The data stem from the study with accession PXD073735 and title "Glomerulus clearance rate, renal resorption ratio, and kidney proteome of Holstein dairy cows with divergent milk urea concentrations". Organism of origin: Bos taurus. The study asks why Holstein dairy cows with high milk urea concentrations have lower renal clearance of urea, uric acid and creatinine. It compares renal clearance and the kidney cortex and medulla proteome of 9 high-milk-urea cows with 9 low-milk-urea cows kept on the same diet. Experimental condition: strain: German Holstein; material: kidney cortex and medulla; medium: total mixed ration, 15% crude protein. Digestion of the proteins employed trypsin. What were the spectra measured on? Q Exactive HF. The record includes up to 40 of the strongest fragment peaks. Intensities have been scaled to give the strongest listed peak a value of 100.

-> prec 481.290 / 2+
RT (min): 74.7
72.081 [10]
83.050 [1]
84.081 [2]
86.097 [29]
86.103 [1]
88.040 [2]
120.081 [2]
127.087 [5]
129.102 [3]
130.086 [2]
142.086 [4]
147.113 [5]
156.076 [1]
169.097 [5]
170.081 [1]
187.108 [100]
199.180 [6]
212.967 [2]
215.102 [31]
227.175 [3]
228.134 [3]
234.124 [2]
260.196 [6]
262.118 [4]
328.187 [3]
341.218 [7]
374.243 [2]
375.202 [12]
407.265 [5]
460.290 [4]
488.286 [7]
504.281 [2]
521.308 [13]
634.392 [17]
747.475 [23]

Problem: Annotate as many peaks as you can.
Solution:
| m/z | ion |
|---|---|
| 72.081 | V immonium |
| 84.081 | K-NH3 immonium |
| 86.097 | L/I immonium |
| 88.040 | a1 |
| 120.081 | F immonium |
| 129.102 | y1-H2O |
| 130.086 | y1-NH3 |
| 147.113 | y1 |
| 187.108 | a2 |
| 199.180 | internal-LI-CO |
| 215.102 | b2 |
| 227.175 | internal-LI |
| 228.134 | internal-IN |
| 234.124 | internal-NF-CO |
| 260.196 | y2 |
| 262.118 | internal-NF |
| 328.187 | b3 |
| 341.218 | internal-LIN |
| 374.243 | y6++ |
| 375.202 | internal-INF |
| 407.265 | y3 |
| 488.286 | internal-LINF |
| 504.281 | y4-NH3 |
| 521.308 | y4 |
| 634.392 | y5 |
| 747.475 | y6 |

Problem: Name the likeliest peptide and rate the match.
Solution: DVLINFLK 0.99

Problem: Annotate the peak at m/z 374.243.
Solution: m/z 374.243 = y6++; the last 6 residues (LINFLK), charge 2+.